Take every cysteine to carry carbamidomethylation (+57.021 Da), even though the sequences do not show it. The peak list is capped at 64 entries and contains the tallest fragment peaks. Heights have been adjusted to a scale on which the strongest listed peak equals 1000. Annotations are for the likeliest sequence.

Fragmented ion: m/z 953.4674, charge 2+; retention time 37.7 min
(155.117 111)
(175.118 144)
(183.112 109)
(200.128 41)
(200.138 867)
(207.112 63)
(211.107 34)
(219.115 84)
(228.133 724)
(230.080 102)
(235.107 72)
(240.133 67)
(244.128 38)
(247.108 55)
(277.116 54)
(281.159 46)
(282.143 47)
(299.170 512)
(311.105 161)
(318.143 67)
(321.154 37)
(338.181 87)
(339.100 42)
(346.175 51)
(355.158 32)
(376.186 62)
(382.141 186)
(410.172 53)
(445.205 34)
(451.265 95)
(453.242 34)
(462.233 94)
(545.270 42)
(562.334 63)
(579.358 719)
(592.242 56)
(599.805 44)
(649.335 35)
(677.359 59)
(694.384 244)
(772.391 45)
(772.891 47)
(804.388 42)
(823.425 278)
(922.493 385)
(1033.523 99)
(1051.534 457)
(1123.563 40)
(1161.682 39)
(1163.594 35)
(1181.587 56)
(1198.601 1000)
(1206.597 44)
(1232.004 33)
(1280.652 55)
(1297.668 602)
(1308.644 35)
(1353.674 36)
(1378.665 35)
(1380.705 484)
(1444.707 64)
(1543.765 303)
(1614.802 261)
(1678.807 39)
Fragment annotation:
175.12 y(1) +R
338.18 y(2) +Y
451.27 y(3) +L
579.36 y(4) +K
694.38 y(5) +D
823.43 y(6) +E
922.49 y(7) +V
1051.53 y(8) +E
1198.60 y(9) +F
599.81 y(9)^2
1297.67 y(10) +V
649.34 y(10)^2
1444.71 y(11) +M[+15.9949]
804.39 y(12)^2 +Y
1678.81 y(13) +A
228.13 b(2) +NI
299.17 b(3) +A
462.23 b(4) +Y
321.15 y(2)-NH3
562.33 y(4)-NH3
677.36 y(5)-NH3
453.24 y(7)-NH3^2
1033.52 y(8)-H2O
1181.59 y(9)-NH3
1280.65 y(10)-NH3
1380.71 y(11)-CH4SO
1543.77 y(12)-CH4SO
772.39 y(12)-CH4SO^2
1614.80 y(13)-CH4SO
211.11 b(2)-NH3
281.16 b(3)-H2O
282.14 b(3)-NH3
445.21 b(4)-NH3
545.27 b(5)-CH4SO
592.24 b(5)-NH3
200.14 a(2)
207.11 internal AY-CO
219.12 internal M[+15.9949]V-CO
235.11 internal AY
244.13 internal DK
247.11 internal M[+15.9949]V
277.12 internal FE
311.11 internal YM[+15.9949]
376.19 internal VFE
382.14 internal AYM[+15.9949]
410.17 internal YM[+15.9949]V
772.89 y(12)-CH4SO^2 iso1
Assignment: NIAYM[+15.9949]VFEVEDKLYR
Confidence: firm
Lower-ranked matches: none close
Modifications: oxidation on M5
Calculated monoisotopic mass: 1904.9342 Da
Backbone bonds with an ion: 13 of 14
Protein: ATP-dependent DNA helicase RecQ (Fjoh_0137, A5FNN6)
Location: 203-217
Taxon: Flavobacterium johnsoniae
Observed mass: 1904.920 Da
Order not fixed by the main ion series: N1-I2

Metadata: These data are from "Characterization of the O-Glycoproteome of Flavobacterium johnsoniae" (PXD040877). The biological source of the sample is Flavobacterium johnsoniae UW101. Sample conditions: strain: UW101; material: soluble fraction; extract: SDS-PAGE gel bands, trypsin digest. The protein sample was treated with trypsin for digestion. The measurements were made on Orbitrap Fusion Lumos.